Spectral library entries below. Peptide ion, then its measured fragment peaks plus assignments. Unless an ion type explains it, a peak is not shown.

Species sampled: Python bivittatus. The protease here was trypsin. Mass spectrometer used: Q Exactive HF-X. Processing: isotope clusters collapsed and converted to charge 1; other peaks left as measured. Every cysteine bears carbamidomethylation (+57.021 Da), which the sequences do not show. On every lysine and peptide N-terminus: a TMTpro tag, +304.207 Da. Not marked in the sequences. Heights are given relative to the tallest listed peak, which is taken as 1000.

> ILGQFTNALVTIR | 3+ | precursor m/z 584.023
120.081: 1000 [Imm-F]
157.108: 19 [y1-H2O]
158.093: 60 [y1-NH3]
171.113: 28 [internal LG]
175.119: 220 [y1]
186.087: 135 [internal GQ]
187.144: 47 [internal TI-CO]
198.087: 18 [internal TN-H2O]
213.159: 19 [internal LV]
215.139: 37 [internal TI]
216.098: 68 [internal TN]
221.129: 36 [internal FT-CO]
231.113: 76 [internal FT-H2O]
249.124: 54 [internal FT]
271.177: 78 [y2-NH3]
287.134: 55 [internal TNA]
288.204: 41 [y2]
299.171: 78 [internal LGQ]
305.215: 68 [cleaved tag]
372.225: 44 [y3-NH3]
389.251: 242 [y3]
390.304: 131 [a1]
418.299: 621 [b1]
471.293: 20 [y4-NH3]
488.319: 406 [y4]
531.383: 493 [b2]
588.404: 367 [b3]
601.404: 376 [y5]
672.443: 336 [y6]
688.468: 122 [a4]
716.463: 864 [b4]
768.473: 15 [y7-H2O]
769.456: 71 [y7-NH3]
786.485: 478 [y7]
835.536: 37 [a5]
863.530: 86 [b5]
870.503: 71 [y8-NH3]
887.531: 417 [y8]
964.581: 63 [b6]
1017.570: 37 [y9-NH3]
1034.599: 153 [y9]
1131.646: 36 [b8-H2O]
1149.658: 130 [b8]
Certainty: 99%

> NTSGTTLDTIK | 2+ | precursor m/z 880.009
305.214: 74 [cleaved tag]
391.262: 18 [a1]
419.257: 122 [b1]
451.320: 291 [y1]
492.310: 21 [a2]
520.305: 60 [b2]
564.404: 72 [y2]
579.343: 12 [a3]
607.337: 55 [b3]
664.360: 37 [b4]
665.452: 214 [y3]
737.410: 15 [a5]
765.406: 61 [b5]
780.479: 86 [y4]
848.442: 29 [b6-H2O]
866.455: 71 [b6]
893.563: 41 [y5]
951.543: 16 [a7]
961.527: 26 [b7-H2O]
979.538: 59 [b7]
994.611: 38 [y6]
1077.543: 11 [b8-NH3]
1094.565: 191 [b8]
1095.658: 15 [y7]
1152.680: 38 [y8]
1177.600: 32 [b9-H2O]
1195.613: 77 [b9]
1239.712: 35 [y9]
1280.700: 15 [a10]
1290.684: 36 [b10-H2O]
1308.697: 62 [b10]
1340.758: 35 [y10]
1759.009: 1000 [p]
Certainty: 99%